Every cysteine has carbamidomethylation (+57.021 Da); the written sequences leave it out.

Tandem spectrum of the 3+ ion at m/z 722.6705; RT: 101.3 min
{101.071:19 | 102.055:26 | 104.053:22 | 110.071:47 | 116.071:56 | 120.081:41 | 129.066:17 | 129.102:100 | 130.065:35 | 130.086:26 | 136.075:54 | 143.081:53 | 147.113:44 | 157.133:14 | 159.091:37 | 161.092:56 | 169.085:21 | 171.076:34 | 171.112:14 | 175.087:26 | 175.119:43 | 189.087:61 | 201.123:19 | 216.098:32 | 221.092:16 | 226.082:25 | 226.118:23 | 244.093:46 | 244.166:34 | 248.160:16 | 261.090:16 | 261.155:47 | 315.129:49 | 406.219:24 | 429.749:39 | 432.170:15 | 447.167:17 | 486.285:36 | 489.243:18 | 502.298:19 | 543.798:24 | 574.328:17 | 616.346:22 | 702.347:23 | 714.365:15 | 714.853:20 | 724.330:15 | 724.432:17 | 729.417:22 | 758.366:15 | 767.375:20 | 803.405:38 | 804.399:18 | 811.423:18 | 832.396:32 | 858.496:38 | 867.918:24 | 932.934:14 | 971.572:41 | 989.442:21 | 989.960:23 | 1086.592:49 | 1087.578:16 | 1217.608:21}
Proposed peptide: STNEAMEWMN(deam)NKLNLQNK - fairly confident, 95%
PTMs: deamidation on N10; Bonds covered: 12 of 17; Protein's organism: Homo sapiens; Order not shown by the fragments: S1-T2, N3-E4, M6-E7, N11-K12, L15-Q16
Fragment annotation:
imm Q: 101.07
imm E: 102.06
imm M: 104.05
y1-H2O: 129.10
y1-NH3: 130.09
y1: 147.11
imm W: 159.09
a2: 161.09
b2-H2O: 171.08
b2: 189.09
y2: 261.16
NEA internal: 315.13
b4: 432.17
MEW internal: 447.17
y8^2: 486.29
y4: 502.30
y9^2: 543.80
y5: 616.35
y11^2: 702.35
y6: 729.42
y12-NH3^2: 758.37
y13^2: 832.40
y14^2: 867.92
y8: 971.57
y16^2: 989.44
y9: 1086.59
y10: 1217.61

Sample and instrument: Origin (species): Homo sapiens. The sample was digested using trypsin. Method used for fragmentation: HCD.